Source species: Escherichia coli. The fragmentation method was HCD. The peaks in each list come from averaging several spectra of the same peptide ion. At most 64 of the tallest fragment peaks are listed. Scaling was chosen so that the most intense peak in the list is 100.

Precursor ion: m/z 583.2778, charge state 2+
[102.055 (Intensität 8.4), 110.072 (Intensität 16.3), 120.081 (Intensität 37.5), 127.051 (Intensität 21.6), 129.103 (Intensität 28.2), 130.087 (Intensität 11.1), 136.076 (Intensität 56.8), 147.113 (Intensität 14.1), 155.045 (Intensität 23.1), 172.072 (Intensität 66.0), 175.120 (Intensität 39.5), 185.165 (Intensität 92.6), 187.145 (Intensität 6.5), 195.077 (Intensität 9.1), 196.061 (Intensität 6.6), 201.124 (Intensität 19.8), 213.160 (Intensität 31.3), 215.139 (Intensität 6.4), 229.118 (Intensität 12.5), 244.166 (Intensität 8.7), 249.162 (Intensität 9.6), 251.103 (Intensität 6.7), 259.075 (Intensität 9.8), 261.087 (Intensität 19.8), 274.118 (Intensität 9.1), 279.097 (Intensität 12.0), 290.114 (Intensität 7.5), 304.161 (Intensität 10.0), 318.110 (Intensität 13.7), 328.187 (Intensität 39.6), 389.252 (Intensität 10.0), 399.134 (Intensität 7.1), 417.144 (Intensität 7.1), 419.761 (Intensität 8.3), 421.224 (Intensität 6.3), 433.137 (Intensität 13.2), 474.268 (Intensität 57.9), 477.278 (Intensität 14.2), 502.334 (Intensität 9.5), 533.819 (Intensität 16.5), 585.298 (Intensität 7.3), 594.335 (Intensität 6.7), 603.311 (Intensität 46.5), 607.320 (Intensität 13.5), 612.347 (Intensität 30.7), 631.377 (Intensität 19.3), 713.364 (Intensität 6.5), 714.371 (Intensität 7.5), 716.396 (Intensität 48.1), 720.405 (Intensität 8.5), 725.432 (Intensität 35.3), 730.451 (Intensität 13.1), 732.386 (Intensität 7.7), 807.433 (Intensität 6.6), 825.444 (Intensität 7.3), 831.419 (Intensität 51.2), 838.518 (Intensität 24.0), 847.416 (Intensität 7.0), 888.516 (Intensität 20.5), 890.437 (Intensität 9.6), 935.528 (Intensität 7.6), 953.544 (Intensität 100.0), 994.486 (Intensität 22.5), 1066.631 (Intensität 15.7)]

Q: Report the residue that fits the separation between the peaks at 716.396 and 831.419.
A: It works out to 115.023, which fits aspartate (D) (residue mass 115.027).

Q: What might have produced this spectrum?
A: GNF(+15.99)DLEGLER
Conf.: confident, 99%
Alternative assignments: none

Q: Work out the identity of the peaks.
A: 102.055 E immonium | 120.081 F immonium | 155.045 b2-NH3 | 172.072 b2 | 175.120 y1 | 304.161 y2 | 318.110 b3-NH3 | 433.137 b4-NH3 | 474.268 y4 | 585.298 y5-H2O | 603.311 y5 | 716.396 y6 | 831.419 y7 | 994.486 y8